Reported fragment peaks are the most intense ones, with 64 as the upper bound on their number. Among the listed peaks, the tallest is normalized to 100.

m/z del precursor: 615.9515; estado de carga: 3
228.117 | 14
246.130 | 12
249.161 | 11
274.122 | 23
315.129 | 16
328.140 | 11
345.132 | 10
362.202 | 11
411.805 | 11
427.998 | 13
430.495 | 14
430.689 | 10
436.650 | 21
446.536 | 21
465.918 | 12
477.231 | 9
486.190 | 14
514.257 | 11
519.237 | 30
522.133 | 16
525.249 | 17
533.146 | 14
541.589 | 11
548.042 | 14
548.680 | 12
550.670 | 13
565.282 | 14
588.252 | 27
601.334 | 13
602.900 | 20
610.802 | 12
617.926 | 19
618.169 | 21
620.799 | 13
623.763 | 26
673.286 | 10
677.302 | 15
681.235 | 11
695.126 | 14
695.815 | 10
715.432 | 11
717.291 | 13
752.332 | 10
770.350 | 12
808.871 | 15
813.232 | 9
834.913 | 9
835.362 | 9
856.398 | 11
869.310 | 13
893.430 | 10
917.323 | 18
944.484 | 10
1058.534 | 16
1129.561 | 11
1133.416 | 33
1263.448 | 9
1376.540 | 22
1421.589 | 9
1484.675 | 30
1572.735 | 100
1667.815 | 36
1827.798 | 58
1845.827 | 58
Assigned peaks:
1572.735: y13+
1667.815: y14-H2O+
1484.675: y12-NH3+
588.252: b5+
274.122: b2+
1058.534: y8+
565.282: y9++
601.334: y4+
717.291: b6+
620.799: y10-H2O++
246.130: a2+
1129.561: y9+
944.484: y7+
834.913: y14-NH3++
Peptide: C[Carbamidomethyl]LAQDEANDDLYYKK
Confidence: more likely than not
Observed mass: 1844.833 Da

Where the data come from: Sample: Flavobacterium johnsoniae. The protease here was trypsin. Note that the instrument was timsTOF Pro.